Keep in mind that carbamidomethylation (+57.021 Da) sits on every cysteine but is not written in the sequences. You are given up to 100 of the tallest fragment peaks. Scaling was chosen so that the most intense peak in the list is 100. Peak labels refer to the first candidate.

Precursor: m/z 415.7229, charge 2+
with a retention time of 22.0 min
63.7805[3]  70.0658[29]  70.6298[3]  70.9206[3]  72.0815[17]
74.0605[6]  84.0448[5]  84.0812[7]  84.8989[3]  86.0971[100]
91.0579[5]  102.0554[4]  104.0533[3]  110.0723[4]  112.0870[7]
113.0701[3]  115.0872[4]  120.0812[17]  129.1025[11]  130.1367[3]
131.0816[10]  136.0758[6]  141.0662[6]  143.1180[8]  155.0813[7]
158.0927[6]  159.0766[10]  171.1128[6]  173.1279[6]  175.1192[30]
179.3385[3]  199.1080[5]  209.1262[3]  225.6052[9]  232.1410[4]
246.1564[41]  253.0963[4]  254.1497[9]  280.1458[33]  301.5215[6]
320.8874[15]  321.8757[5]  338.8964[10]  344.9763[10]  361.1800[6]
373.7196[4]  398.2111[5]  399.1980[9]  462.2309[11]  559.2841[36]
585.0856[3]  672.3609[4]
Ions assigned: 70.0658: imm(P); 74.0605: imm(T); 86.0971: imm(L/I); 112.0870: imm(R-NH3); 131.0816: a2; 141.0662: b2-H2O; 158.0927: y1-NH3; 159.0766: b2; 171.1128: PT-CO internal; 175.1192: y1; 199.1080: PT internal; 246.1564: y2; 254.1497: b3-H2O; 280.1458: y5 2+; 361.1800: y3; 462.2309: y4; 559.2841: y5
Proposed peptides:
* ASLPTDAR (prob. 99%)
Formula: C34H59N11O13
Backbone bonds with an ion: 6 of 7
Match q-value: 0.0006
Neutral mass: 829.431 Da

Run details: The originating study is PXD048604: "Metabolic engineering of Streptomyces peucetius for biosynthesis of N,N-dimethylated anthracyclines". The sample material stems from Streptomyces peucetius subsp. caesius. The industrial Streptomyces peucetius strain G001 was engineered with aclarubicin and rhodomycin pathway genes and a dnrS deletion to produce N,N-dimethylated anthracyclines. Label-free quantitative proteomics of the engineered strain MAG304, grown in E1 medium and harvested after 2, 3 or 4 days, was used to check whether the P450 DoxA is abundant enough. Proteolysis was carried out with trypsin. Precursors were fragmented using HCD; instrument: Q Exactive HF.